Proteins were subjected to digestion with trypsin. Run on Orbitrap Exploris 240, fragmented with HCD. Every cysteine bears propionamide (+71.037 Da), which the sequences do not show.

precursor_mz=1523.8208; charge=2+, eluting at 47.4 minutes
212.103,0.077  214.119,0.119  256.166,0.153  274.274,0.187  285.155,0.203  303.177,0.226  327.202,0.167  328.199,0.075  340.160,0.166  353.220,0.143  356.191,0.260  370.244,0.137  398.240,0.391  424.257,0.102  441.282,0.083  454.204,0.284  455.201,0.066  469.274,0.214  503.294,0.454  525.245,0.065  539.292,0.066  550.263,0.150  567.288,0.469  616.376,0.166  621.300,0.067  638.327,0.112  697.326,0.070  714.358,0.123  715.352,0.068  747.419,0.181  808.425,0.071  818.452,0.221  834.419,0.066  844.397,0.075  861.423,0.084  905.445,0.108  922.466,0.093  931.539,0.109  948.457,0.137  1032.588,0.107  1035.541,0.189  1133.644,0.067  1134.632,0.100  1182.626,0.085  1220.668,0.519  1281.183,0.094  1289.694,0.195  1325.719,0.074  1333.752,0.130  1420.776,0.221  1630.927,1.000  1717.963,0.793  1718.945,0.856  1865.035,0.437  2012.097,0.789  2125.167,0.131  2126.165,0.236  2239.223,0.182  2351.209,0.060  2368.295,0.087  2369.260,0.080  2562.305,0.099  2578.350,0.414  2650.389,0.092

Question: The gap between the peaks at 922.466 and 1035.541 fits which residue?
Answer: The residue mass of leucine or isoleucine (L/I) is 113.084, which matches the gap of 113.075.

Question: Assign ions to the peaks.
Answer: y3 +GAR (303.177), y5 +SL (503.294), y6 +I (616.376), y7 +M (747.419), y8 +A (818.452), y9 +L (931.539), y10 +T (1032.588), y11 +T (1133.644), y12 +S (1220.668), y13 +I (1333.752), y14 +S (1420.776), y16 +PL (1630.927), y17 +S (1717.963), y18 +F (1865.035), y19 +F (2012.097), y20 +I (2125.167), y21 +N (2239.223), y24 +PNQ (2578.350), y24 2+ (1289.694), b3 +ALA (256.166), b4 +A (327.202), b5 +A (398.240), b6 +A (469.274), b9 +PNQ (808.425), b10 +N (922.466), b11 +I (1035.541), b12 +F (1182.626), y24-NH3 2+ (1281.183), b10-NH3 (905.445), a5 (370.244), a6 (441.282), int(PN) (212.103), int(AAA) (214.119), int(AAAA) (285.155), int(PNQ) (340.160), int(QNI) (356.191), int(PNQN) (454.204), int(PNQNI) (567.288), int(PNQNIF) (714.358), y20 isotope (2126.165)

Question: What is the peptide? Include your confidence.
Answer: ALAAAAPNQNIFFSPLSISTTLAMISLGAR [99%]